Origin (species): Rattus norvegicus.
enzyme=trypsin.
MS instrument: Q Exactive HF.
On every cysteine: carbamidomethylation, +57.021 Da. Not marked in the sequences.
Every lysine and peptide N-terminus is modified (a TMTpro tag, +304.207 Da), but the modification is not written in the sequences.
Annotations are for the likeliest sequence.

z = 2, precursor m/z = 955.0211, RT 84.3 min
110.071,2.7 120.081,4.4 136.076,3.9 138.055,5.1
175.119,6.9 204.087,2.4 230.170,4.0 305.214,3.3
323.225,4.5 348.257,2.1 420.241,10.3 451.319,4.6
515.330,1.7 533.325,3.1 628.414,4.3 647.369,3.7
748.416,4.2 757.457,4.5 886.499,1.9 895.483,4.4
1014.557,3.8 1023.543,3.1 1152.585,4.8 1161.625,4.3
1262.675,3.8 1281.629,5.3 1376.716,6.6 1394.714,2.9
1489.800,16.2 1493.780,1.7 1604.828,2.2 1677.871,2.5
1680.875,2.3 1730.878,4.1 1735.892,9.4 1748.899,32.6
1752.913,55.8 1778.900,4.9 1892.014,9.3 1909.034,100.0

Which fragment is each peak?
y1 +R 175.119, y4 +VQL 515.330, y5 +I 628.414, y6 +E 757.457, y7 +E 886.499, y8 +Q 1014.557, y9 +F 1161.625, y10 +T 1262.675, y11 +N 1376.716, y12 +I 1489.800, b1 +D 420.241, b2 +I 533.325, b3 +N 647.369, b4 +T 748.416, b5 +F 895.483, b6 +Q 1023.543, b7 +E 1152.585, b8 +E 1281.629, b9 +I 1394.714, b10 +V 1493.780, parent 1909.034, Imm-F 120.081, tag ion 305.214

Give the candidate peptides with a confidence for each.
DINTFQEEIVQLR
Estimated probability: 0.99
Lower-ranked matches: none